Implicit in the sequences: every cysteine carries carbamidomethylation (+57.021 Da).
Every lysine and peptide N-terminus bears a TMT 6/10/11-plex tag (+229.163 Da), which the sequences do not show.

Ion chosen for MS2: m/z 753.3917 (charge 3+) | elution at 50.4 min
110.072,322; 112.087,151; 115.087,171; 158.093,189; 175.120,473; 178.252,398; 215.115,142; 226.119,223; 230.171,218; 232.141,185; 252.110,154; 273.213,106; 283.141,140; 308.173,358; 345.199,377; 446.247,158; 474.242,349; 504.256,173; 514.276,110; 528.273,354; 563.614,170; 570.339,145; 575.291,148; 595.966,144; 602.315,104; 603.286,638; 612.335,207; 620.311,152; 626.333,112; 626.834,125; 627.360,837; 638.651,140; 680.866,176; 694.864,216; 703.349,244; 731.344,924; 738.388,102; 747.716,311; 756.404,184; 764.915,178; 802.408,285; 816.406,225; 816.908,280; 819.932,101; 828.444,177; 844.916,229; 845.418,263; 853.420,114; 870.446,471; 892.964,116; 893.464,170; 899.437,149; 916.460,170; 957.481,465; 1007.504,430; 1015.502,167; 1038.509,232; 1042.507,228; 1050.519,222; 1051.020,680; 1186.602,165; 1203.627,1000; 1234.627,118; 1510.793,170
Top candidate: DEEQPARPVHNEGPQIGR, probability 99%
Modifications: only the fixed ones
Monoisotopic mass: 2257.1402 Da
Mass error: +5.8 ppm
Explained intensity: 76%
Backbone bonds with an ion: 14 of 17
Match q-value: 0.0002
Source protein: Protein translocase subunit SecA (secA, Q24MT3)
Protein positions: 797-814
Species: Desulfitobacterium hafniense
Neutral mass: 2257.153 Da
Residues whose order the peaks leave open: P5-A6, P8-V9, P14-Q15
Marked peaks: imm(H) (110.072); imm(R-NH3) (112.087); y1-NH3 (158.093); y1 (175.120); y2-NH3 (215.115); int QP (226.119); cleaved tag (230.171); y2 (232.141); int HN (252.110); int GPQ (283.141); b1 (345.199); a2 (446.247); b2 (474.242); y9++ (504.256); b7++ (528.273); y5 (570.339); a3 (575.291); y11++ (602.315); b3 (603.286); b9++ (626.333); b9++ M+1 (626.834); y6 (627.360); b10++ (694.864); a4 (703.349); b4 (731.344); y7-H2O (738.388); parent-NH3+++ (747.716); y7 (756.404); b12++ (816.406); b12++ M+1 (816.908); y15-NH3++ (819.932); y15++ (828.444); b13++ (844.916); b13++ M+1 (845.418); y8-NH3 (853.420); y8 (870.446); y16++ (892.964); y16++ M+1 (893.464); b6 (899.437); b15++ (957.481); y9 (1007.504); b7-NH3 (1038.509); y11-NH3 (1186.602); y11 (1203.627); b9-NH3 (1234.627); y14-NH3 (1510.793)

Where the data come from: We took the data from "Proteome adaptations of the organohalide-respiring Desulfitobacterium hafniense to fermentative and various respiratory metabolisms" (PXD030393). The analysed material came from Desulfitobacterium hafniense DCB-2. Experimental condition: strain: DCB-2; material: cells; extract: OFF-Gel peptide fraction; fraction: 02. Enzyme used for proteolysis: trypsin. Instrument = Orbitrap Fusion Lumos; fragmentation = HCD.